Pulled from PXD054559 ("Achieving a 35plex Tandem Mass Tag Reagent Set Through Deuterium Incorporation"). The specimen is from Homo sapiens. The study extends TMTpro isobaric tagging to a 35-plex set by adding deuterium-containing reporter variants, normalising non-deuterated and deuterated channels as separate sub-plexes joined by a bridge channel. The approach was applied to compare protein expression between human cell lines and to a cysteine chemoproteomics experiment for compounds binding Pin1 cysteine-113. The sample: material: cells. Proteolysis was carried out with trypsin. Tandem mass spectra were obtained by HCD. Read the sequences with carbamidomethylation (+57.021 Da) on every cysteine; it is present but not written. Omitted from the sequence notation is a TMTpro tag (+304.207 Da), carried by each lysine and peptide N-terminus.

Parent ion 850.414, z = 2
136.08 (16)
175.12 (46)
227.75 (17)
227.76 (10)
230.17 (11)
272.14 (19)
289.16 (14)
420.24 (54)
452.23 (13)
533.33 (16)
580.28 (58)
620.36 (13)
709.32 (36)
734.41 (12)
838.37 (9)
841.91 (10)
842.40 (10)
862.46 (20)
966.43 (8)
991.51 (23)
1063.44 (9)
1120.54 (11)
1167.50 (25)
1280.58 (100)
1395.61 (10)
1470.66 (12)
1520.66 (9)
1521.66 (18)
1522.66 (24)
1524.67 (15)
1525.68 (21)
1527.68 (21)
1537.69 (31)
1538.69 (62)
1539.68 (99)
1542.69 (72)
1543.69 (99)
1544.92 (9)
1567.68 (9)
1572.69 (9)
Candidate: DLSNQEEQYNR [firm]
Molecular formula: C64[13C]7H111N19[15N]2O27 | Explained intensity: 47% | Cleavages seen: 10 of 10 | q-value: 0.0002 | Source protein: Zinc finger C3H1 domain-containing protein (ZFC3H1, O60293) | Position in protein: 477-487 | Species: Homo sapiens | Precursor neutral mass: 1698.813 Da
Peaks accounted for:
m/z 136.08: immonium Y
m/z 175.12: y1+
m/z 272.14: y2-NH3+
m/z 289.16: y2+
m/z 420.24: b1+
m/z 452.23: y3+
m/z 533.33: b2+
m/z 580.28: y4+
m/z 620.36: b3+
m/z 709.32: y5+
m/z 734.41: b4+
m/z 838.37: y6+
m/z 841.91: prec-NH3++
m/z 862.46: b5+
m/z 966.43: y7+
m/z 991.51: b6+
m/z 1063.44: y8-NH3+
m/z 1120.54: b7+
m/z 1167.50: y9+
m/z 1280.58: y10+